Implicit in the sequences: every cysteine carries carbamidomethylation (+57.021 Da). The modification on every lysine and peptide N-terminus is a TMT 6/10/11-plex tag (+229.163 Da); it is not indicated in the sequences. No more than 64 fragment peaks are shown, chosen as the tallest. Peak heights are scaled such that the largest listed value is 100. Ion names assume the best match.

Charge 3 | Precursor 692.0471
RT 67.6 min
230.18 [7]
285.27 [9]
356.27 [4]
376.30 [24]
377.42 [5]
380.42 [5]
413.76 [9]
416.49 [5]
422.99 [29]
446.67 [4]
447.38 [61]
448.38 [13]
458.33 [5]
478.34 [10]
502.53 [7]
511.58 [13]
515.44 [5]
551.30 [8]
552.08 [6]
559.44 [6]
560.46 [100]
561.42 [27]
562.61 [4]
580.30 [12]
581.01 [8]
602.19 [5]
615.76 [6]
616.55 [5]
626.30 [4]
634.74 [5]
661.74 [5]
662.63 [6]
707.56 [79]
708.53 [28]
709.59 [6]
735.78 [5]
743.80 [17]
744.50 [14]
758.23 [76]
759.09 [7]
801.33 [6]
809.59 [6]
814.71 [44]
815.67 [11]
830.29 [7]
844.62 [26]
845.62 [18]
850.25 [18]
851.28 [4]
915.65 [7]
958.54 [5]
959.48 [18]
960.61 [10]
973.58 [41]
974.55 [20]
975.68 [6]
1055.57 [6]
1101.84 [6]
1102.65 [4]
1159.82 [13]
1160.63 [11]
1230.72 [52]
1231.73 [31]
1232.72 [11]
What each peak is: y(3) (560.46) | y(4) (707.56) | b(10)²⁺ (758.23) | y(2) (447.38) | b(8) or y(8) (1230.72) | b(11)²⁺ (814.71) | b(6) (973.58) | y(5)²⁺ or b(5)²⁺ (422.99) | y(4) M+1 (708.53) | y(3) M+1 (561.42) | y(5) (844.62) | y(1) (376.30) | b(6) M+1 (974.55) | b(12)²⁺ (850.25) | y(5) M+1 (845.62) | y(2) M+1 (448.38) | b(7)²⁺ (580.30) | b(6)-H2O²⁺ (478.34) | y(7)²⁺ (551.30) | y(6) (915.65) | y(12)²⁺ (830.29) | y(7) (1101.84) | b(2) (515.44) | y(6)²⁺ (458.33) | y(1) M+1 (377.42) | y(7) M+1 (1102.65)
Candidates:
1) WVNNTEWAHFLAK, near certain, 99%
Modifications: only the fixed ones
Elemental formula: C93[13C]8H146N22[15N]2O23
Calculated mass: 2073.1202 Da
Error: -0.3 ppm
Precursor neutral mass: 2073.119 Da
Residues the ladder does not order: N3-E6

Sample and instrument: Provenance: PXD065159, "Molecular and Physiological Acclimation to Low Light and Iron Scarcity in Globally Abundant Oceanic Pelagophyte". Taxonomy: Pelagomonas calceolata. Protein digestion was performed with trypsin. Tandem mass spectra were obtained on LTQ Orbitrap Velos by means of CID fragmentation. Fragments were measured at unit resolution, so match them within 0.5 m/z.